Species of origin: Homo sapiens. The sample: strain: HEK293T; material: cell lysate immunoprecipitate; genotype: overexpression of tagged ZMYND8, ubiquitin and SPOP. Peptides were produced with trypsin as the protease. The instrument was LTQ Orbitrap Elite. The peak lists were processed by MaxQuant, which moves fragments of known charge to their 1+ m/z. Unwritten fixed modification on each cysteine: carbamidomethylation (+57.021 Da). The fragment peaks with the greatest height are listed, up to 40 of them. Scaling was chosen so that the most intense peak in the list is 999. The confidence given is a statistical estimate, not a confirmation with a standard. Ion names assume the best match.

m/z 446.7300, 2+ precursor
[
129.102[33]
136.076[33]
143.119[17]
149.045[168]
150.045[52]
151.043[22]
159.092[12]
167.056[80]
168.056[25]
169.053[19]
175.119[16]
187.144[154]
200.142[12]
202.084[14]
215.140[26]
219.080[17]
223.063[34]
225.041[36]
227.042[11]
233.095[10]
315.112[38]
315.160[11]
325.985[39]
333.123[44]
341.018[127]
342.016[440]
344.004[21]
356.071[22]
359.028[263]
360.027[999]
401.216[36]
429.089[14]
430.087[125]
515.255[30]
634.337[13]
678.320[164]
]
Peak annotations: y5 at 678.320; a2 at 187.144; y3 at 401.216; Imm-Y at 136.076; y4 at 515.255; b2 at 215.140; y1 at 175.119
Best candidate: TLYNPER
Assignment confidence: 0.55
Alternatives: none
Measured neutral mass: 891.445 Da